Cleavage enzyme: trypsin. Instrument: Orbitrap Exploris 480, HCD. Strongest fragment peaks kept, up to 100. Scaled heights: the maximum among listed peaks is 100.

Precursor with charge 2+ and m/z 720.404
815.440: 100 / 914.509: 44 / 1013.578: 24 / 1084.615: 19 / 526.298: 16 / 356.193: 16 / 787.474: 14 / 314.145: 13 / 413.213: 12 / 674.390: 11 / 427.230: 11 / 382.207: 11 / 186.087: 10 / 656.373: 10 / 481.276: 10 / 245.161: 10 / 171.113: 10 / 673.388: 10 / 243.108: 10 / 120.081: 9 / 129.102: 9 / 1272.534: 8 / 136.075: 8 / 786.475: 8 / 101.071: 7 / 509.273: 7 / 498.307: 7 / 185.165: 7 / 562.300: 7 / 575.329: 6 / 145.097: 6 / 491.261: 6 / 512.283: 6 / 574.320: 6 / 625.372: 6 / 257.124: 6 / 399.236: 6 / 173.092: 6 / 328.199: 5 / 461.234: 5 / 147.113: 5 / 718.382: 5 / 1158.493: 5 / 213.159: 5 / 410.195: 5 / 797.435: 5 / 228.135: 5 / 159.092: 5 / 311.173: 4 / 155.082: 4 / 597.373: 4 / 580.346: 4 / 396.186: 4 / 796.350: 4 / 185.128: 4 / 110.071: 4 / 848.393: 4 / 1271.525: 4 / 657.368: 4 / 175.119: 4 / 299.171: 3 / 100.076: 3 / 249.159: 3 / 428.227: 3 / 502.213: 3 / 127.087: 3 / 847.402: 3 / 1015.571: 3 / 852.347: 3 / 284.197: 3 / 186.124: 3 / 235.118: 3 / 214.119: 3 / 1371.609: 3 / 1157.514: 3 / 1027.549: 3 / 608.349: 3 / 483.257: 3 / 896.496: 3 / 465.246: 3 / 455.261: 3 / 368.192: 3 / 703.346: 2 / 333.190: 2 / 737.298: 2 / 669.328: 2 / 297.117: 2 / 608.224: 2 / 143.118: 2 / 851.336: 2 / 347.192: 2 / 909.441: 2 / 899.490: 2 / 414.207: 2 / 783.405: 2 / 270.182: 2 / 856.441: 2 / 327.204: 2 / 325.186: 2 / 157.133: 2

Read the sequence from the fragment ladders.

The neutral mass calculated from the precursor m/z 720.404 and charge 2+ is 1438.793 Da.

Stepping through the y ions from the C-terminus, beginning from water plus a proton (19.018):
y1 147.113: +128.095 = K
y2 333.190: +186.077 = W
y4 491.261: +158.071 = maybe A + S, or G + T; order not shown
y5 562.300: +71.039 = A
y(n) 718.382: +156.082 = maybe R, or G + V; order not shown
y(n) 815.440: +97.058 = P
y(n) 914.509: +99.069 = V
y(n) 1013.578: +99.069 = V
y(n) 1084.615: +71.037 = A
Subtract the last y ion from the whole peptide (MH+): 355.19 = unidentified residues

b ions, from the N-terminus, starting at a proton (1.007):
b2 171.113: +170.106 = maybe A + V, or G + L/I; order not shown
b3 228.135: +57.022 = G
b4 356.193: +128.058 = Q
b5 427.230: +71.037 = A
b6 526.298: +99.068 = V
b7 625.372: +99.074 = V

Combined: (170.106 Da)GQAVVP(156.082 Da)A(158.071 Da)WK. These steps give only the mass of each gap.

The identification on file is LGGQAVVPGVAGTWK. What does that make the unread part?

LG weighs 170.106, for the gap of 170.106.
GV weighs 156.090, for the gap of 156.082.
GT weighs 158.069, for the gap of 158.071.
The peptide's calculated mass is 1438.793 Da.

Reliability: high
Marked peaks:
147.113 y1
333.190 y2
491.261 y4
562.300 y5
718.382 y7
815.440 y8
914.509 y9
1013.578 y10
1084.615 y11
171.113 b2
228.135 b3
356.193 b4
427.230 b5
526.298 b6
625.372 b7
129.102 y1-H2O
797.435 y8-H2O
896.496 y9-H2O
509.273 b6-NH3
143.118 a2
328.199 a4
399.236 a5
498.307 a6
597.373 a7
127.087 int PG-CO
155.082 int PG
186.087 int GQ
243.108 int GGQ
257.124 int GQA
270.182 int AVV
299.171 int QAV
314.145 int GGQA
325.186 int PGVA
382.207 int PGVAG
483.257 int PGVAGT
101.071 immonium Q
159.092 immonium W
Apparently also in the isolation window: ATFTPHVDDGDNVIVINAEK (3+), giving b2 173.092, y3 347.192, y4 461.234, y5 574.320, y6 673.388, y7 786.475